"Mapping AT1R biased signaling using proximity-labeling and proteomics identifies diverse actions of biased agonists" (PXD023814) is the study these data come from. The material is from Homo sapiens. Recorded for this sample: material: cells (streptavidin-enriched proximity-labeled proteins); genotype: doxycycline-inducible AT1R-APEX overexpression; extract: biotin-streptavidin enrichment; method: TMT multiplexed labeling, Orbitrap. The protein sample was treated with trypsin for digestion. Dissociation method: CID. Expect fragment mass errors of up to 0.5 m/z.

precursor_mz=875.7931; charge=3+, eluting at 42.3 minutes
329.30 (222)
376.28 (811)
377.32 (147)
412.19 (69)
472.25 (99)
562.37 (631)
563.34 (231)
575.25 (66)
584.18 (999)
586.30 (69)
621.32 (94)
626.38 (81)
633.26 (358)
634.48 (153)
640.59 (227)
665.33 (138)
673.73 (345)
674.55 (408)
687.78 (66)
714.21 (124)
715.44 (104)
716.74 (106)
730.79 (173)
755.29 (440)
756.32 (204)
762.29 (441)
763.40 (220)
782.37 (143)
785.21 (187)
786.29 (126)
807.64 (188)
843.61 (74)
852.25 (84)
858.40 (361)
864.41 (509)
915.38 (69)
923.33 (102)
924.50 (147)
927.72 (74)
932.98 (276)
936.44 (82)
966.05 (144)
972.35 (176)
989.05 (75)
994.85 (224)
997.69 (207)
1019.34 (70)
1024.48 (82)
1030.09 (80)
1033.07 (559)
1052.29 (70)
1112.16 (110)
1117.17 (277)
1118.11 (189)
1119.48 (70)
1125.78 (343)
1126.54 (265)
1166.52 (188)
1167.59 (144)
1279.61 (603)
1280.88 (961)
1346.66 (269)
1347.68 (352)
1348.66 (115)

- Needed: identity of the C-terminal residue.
  Lysine (K).

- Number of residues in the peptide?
  Peptide length = 19 residues.

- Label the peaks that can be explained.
  329.30	b1
376.28	y1
377.32	y1+i
562.37	y2
563.34	y2+i
584.18	b9^2
626.38	b4
633.26	y3
640.59	b10^2
673.73	y9^2
730.79	y10^2
755.29	b5
756.32	b5+i
762.29	y4
763.40	y4+i
852.25	y12^2 or b6
923.33	b7 or b15-H2O^2
936.44	y14^2
1019.34	b8-H2O
1125.78	b18^2
1166.52	b9
1167.59	b9+i
1279.61	b10
1346.66	y9

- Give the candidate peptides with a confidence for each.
  [TMT6plex]-VPAEEPANELPMNEIEAWK[TMT6plex] (prob. 99%)

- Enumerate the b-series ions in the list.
  b1, b4, b5, b9, b10 and b18.

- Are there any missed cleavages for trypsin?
  Missed sites: 0.

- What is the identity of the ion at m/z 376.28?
  m/z 376.28 corresponds to y1, i.e. the last residue (K), charge 1+.

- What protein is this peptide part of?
  5'-3' exonuclease PLD3 (PLD3, Q8IV08), residues 12 to 30.